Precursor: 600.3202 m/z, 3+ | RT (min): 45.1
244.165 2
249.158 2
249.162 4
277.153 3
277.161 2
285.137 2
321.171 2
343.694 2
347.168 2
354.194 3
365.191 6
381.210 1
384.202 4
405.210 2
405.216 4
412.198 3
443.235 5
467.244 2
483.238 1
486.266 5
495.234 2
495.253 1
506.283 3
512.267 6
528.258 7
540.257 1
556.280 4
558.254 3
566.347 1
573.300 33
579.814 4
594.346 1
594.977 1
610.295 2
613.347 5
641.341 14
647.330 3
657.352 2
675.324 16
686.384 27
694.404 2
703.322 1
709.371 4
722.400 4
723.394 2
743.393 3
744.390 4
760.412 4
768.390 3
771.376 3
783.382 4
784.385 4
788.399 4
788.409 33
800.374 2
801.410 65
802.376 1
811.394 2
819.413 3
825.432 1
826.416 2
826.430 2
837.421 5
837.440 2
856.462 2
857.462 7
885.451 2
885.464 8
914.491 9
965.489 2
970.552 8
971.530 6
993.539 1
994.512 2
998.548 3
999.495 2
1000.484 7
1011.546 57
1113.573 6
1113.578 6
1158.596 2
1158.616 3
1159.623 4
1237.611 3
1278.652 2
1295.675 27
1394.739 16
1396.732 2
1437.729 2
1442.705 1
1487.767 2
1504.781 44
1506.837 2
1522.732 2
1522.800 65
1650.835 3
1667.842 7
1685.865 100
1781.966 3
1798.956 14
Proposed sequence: IYQVHFPIDISNQPK, probability 99%
Modified residues: none; Chemical formula: C84H127N21O23; Error: -1.4 ppm; Bonds covered: 12 of 14; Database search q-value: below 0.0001; Organism: Chryseobacterium nematophagum; Precursor neutral mass: 1797.939 Da; Order not shown by the fragments: N12-Q13, P14-K15
Peak assignments: 244.165 [y2] | 249.158 [a2] | 277.153 [b2] | 285.137 [internal-HF] | 321.171 [b5++] | 343.694 [y6++] | 365.191 [internal-QVH] | 384.202 [internal-VHF] | 405.216 [b3] | 443.235 [b7++] | 486.266 [y4] | 506.283 [y9++] | 528.258 [internal-YQVH] | 556.280 [y5-NH3] | 573.300 [y5] | 579.814 [y10++] | 613.347 [a5] | 641.341 [b5] | 657.352 [b11++] | 686.384 [y6] | 760.412 [a6] | 771.376 [b6-NH3] | 784.385 [y7-NH3] | 788.409 [b6] | 801.410 [y7] | 857.462 [a7] | 885.464 [b7] | 914.491 [y8] | 970.552 [a8] | 993.539 [y9-H2O] | 994.512 [y9-NH3] | 998.548 [b8] | 1011.546 [y9] | 1113.573 [b9] | 1158.616 [y10] | 1159.623 [y10 isotope] | 1278.652 [y11-NH3] | 1295.675 [y11] | 1394.739 [y12] | 1504.781 [y13-H2O] | 1522.800 [y13] | 1667.842 [y14-H2O] | 1685.865 [y14] | 1798.956 [parent]

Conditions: Sample source (organism): Chryseobacterium nematophagum. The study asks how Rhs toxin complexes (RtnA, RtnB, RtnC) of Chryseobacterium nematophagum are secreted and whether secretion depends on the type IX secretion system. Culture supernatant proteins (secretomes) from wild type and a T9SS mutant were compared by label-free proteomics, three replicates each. Recorded for this sample: material: culture supernatant (secreted proteins); genotype: wild type; time: overnight culture; extract: TCA precipitation. Proteolysis was carried out with trypsin. The peptides were measured on timsTOF HT.